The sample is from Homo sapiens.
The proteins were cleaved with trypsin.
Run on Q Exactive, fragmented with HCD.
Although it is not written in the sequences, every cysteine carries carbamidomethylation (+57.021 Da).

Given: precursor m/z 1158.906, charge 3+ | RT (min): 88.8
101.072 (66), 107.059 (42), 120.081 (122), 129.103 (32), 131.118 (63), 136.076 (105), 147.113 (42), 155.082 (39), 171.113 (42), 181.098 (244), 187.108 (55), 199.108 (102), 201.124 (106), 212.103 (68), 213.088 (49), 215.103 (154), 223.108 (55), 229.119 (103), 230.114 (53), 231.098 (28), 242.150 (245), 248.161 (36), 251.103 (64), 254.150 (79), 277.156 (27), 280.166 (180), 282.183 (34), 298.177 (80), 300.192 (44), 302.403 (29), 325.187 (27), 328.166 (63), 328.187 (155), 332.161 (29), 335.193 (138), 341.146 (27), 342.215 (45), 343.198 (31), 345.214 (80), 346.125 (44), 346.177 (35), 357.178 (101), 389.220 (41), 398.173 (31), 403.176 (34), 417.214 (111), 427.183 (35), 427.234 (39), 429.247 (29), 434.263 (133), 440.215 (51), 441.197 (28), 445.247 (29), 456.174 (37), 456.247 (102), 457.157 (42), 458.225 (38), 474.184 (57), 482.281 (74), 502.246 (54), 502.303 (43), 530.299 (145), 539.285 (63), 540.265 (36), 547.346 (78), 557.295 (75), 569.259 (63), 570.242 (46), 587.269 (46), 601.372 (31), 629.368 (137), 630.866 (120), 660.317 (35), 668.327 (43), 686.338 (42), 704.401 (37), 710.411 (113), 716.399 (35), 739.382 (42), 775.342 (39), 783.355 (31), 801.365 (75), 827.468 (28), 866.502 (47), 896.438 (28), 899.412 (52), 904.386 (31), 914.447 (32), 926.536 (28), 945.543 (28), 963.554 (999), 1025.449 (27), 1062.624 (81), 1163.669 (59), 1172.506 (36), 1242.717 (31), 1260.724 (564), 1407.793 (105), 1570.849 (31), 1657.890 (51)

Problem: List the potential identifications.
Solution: VDIQTEDLEDGTCK(gg)VSYFPTVPGVYIVSTK, very high

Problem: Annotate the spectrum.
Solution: {"y1": 147.11, "y2": 248.16, "y3": 335.19, "y4": 434.26, "y5": 547.35, "y6": 710.41, "y8": 866.50, "y9": 963.55, "y9(2+)": 482.28, "y10": 1062.62, "y11": 1163.67, "y12": 1260.72, "y12(2+)": 630.87, "y13": 1407.79, "y13(2+)": 704.40, "y14": 1570.85, "y15": 1657.89, "b2": 215.10, "b3": 328.19, "b4": 456.25, "b5": 557.30, "b6": 686.34, "b7": 801.37, "b8": 914.45, "y1-H2O": 129.10, "y9-H2O": 945.54, "y12-H2O": 1242.72, "b5-H2O": 539.29, "b5-NH3": 540.27, "b6-H2O": 668.33, "b7-H2O": 783.36, "b8-H2O": 896.44, "a2": 187.11, "a3": 300.19, "int. PG": 155.08, "int. PT-CO": 171.11, "int. PT-H2O": 181.10, "int. PT": 199.11, "int. TV": 201.12, "int. QT-H2O": 212.10, "int. TE-H2O": 213.09, "int. SY-CO": 223.11, "int. DI": 229.12, "int. QT": 230.11, "int. TE": 231.10, "int. IQ": 242.15, "int. SY": 251.10, "int. VPG": 254.15, "int. YI": 277.16, "int. PTV-H2O": 280.17, "int. PTV": 298.18, "int. IQT-H2O": 325.19, "int. FPT-H2O": 328.17, "int. K(gg)V": 342.22, "int. IQT": 343.20, "int. TED": 346.13, "int. FPT": 346.18, "int. DIQ": 357.18, "int. SYF": 398.17, "int. CK(gg)": 403.18, "int. PGVY": 417.21, "int. K(gg)VS": 429.25, "int. FPTV": 445.25, "int. DIQT": 458.23, "int. QTED": 474.18, "int. CK(gg)V": 502.25, "int. PGVYI": 530.30, "int. PGVYIV": 629.37, "imm Q": 101.07, "imm F": 120.08, "imm Y": 136.08}